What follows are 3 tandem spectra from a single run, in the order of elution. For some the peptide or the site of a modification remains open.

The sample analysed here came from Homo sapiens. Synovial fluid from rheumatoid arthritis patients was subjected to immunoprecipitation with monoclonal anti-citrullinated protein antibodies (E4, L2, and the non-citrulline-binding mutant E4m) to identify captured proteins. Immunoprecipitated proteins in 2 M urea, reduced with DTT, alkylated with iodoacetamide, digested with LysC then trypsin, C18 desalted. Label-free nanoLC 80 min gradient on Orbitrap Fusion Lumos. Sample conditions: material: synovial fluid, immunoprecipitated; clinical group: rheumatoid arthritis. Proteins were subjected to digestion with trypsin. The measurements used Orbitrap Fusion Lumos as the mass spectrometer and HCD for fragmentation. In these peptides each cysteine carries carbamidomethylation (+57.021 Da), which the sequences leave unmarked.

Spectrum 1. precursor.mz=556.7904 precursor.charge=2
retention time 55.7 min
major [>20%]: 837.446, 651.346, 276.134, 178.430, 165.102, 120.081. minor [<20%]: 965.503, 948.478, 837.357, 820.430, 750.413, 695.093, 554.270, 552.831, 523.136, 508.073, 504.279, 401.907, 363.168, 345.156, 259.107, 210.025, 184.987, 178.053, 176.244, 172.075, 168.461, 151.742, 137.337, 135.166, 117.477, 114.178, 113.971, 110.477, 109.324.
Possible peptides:
  FQSVFT(fo)VTR (uncertain, 45%)
  FQSVFTVT(fo)R (uncertain, 45%)
These differ only in where the modification sits.
Protein match: Complement C1q subcomponent subunit C (C1QC, P02747)
Fragment ions, taking the likeliest candidate:
- 837.45: y7
- 120.08: imm F
- 276.13: b2
- 651.35: y5
- 259.11: b2-NH3
- 750.41: y6
- 948.48: y8-NH3
- 363.17: b3
- 504.28: y4
- 965.50: y8
- 820.43: y7-NH3
- 345.16: b3-H2O

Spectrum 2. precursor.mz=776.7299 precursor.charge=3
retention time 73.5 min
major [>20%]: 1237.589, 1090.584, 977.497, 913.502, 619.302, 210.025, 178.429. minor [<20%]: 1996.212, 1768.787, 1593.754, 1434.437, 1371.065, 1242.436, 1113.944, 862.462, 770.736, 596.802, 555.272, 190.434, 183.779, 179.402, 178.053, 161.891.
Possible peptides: unidentified

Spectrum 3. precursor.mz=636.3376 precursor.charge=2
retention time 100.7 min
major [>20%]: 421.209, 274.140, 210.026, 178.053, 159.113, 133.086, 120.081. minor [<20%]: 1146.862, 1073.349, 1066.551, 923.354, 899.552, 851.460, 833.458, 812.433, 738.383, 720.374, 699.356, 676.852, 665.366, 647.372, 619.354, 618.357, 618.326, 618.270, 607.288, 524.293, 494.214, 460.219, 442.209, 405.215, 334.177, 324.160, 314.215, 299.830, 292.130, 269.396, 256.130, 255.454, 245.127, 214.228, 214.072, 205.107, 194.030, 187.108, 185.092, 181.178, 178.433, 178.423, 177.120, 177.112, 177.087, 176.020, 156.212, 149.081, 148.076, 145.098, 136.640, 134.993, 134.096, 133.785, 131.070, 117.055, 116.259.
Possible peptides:
  SVFSGFLIFPSA (secure, 99%)
Monoisotopic mass: 1270.6598 Da
Precursor mass error: +0.7 ppm
Matched intensity: 49%
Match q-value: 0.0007
Protein match: Complement C1q subcomponent subunit A (C1QA, P02745)
Fragment ions:
- 274.14: y3
- 421.21: b4
- 159.11: a2
- 120.08: imm F
- 185.09: internal-PS
- 720.37: b7-H2O
- 607.29: b6-H2O
- 405.22: internal-SGFL
- 187.11: b2
- 833.46: b8-H2O
- 256.13: y3-H2O
- 738.38: b7
- 177.09: y2
- 334.18: b3
- 851.46: b8
- 460.22: b5-H2O
- 292.13: internal-FSG
- 647.37: y6
- 245.13: internal-FP